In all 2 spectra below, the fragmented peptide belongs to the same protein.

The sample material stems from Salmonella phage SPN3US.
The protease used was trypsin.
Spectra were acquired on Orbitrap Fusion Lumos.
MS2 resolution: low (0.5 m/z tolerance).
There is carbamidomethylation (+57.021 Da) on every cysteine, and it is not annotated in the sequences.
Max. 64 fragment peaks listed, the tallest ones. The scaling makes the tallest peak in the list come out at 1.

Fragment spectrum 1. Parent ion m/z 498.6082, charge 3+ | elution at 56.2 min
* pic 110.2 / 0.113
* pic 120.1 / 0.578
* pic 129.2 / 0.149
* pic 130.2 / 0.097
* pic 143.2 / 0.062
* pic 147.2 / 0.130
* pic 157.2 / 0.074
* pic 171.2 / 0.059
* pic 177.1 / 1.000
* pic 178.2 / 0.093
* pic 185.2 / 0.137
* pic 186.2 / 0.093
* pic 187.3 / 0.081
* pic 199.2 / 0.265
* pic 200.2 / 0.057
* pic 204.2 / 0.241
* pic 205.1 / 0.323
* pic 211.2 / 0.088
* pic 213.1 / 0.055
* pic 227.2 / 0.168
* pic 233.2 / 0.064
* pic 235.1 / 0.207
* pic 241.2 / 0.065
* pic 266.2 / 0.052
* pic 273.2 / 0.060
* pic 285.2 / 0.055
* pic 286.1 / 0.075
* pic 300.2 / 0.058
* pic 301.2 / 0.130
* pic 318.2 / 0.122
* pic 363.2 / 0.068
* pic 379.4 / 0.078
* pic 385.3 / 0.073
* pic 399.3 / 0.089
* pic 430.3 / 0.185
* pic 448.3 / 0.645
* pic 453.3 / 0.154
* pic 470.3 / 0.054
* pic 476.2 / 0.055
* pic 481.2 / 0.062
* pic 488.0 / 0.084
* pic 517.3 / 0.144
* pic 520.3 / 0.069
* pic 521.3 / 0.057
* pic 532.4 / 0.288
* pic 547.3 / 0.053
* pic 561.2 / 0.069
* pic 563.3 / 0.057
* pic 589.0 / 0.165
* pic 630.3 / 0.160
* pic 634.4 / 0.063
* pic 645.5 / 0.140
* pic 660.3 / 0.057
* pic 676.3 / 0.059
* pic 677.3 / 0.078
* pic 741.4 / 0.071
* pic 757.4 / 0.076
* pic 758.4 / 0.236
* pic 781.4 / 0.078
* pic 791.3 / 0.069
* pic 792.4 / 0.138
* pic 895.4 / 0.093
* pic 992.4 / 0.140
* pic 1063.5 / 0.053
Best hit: GFLIAPHQISPEGK
Confidence: 99%
Peak labels:
m/z 110.2: imm(H)
m/z 120.1: imm(F)
m/z 147.2: y1
m/z 177.1: a2
m/z 204.2: y2
m/z 205.1: b2
m/z 318.2: b3
m/z 430.3: y4
m/z 448.3: y8(2+)
m/z 517.3: y5
m/z 532.4: y10(2+)
m/z 589.0: y11(2+)
m/z 630.3: y6
m/z 645.5: y12(2+)
m/z 741.4: y7-17
m/z 758.4: y7
m/z 895.4: y8
m/z 992.4: y9
m/z 1063.5: y10

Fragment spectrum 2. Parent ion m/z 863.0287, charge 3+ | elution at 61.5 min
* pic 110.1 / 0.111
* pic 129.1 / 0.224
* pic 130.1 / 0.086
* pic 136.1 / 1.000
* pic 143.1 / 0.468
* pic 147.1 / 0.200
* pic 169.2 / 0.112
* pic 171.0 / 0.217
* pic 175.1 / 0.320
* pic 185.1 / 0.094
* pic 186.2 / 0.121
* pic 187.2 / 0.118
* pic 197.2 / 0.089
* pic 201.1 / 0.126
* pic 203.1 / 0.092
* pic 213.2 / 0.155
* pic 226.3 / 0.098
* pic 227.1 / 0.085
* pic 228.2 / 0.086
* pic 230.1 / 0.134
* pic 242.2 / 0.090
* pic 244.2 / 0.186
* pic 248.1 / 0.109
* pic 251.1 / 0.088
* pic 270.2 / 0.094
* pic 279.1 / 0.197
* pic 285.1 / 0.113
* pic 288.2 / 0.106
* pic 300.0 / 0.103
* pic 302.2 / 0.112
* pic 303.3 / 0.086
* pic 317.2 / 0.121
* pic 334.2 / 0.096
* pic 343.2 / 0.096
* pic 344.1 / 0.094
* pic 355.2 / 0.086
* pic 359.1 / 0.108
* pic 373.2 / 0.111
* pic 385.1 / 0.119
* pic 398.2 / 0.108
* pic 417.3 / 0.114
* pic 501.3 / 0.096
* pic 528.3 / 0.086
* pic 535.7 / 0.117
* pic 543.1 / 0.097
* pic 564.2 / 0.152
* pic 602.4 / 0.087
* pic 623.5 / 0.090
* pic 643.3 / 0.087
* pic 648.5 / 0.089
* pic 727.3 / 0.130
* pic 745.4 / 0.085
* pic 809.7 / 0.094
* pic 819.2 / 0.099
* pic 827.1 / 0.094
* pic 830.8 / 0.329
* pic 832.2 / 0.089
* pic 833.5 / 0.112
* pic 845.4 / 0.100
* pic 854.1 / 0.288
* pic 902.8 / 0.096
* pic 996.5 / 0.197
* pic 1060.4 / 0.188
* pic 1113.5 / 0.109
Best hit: GLYDSCSSLDNEADGEM[+15.9949]YFNKR
Confidence: 99%
Peak labels:
m/z 136.1: imm(Y)
m/z 143.1: a2
m/z 171.0: b2
m/z 175.1: y1
m/z 285.1: y2-18
m/z 334.2: b3
m/z 417.3: y3
m/z 564.2: y4
m/z 727.3: y5
m/z 745.4: y12(2+)
m/z 902.8: y15(2+)
m/z 1060.4: y8

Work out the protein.
Putative helicase (SPN3US_0073, G5DEG6).

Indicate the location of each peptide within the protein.
GFLIAPHQISPEGK (403-416), GLYDSCSSLDNEADGEMYFNKR (434-455).

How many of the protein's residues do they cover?
Of the 520 residues in the protein, the peptides cover 36, or 7%.